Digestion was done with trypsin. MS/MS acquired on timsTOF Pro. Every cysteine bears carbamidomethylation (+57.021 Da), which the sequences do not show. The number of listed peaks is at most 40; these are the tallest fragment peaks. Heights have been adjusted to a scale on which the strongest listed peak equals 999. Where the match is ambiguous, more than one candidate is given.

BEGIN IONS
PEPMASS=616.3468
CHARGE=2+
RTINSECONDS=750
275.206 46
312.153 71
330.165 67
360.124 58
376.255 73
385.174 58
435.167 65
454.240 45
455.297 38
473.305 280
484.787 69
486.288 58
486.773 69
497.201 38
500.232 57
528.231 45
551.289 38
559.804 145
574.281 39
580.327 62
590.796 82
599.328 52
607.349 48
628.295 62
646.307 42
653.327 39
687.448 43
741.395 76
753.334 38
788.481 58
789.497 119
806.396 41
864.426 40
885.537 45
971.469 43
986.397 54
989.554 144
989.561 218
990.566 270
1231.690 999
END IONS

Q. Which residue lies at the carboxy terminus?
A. K, that is, lysine.

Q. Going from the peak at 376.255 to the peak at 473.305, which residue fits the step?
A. Gap 97.050: proline (P), residue mass 97.053.

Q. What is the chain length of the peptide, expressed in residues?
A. The peptide has 11 residues.

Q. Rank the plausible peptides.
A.
- IESNTTIPTKK | 99%

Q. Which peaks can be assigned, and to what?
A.
- y2, 275.206
- y3, 376.255
- y4, 473.305
- y6, 687.448
- y7, 788.481
- y9, 989.561
- y10 2+, 559.804
- b3, 330.165
- b6, 646.307
- y4-H2O, 455.297
- y9-H2O 2+, 486.288
- y9-NH3 2+, 486.773
- y10-NH3 2+, 551.289
- b3-H2O, 312.153
- b5-NH3, 528.231
- b6-H2O, 628.295
- parent-H2O 2+, 607.349
- parent, 1231.690
- y9 iso1, 990.566

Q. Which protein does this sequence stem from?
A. Chaperone protein DnaK (dnaK, A5FGL1), residues 406 to 416.

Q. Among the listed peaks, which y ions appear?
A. y2, y3, y4, y6, y7, y9 and y10.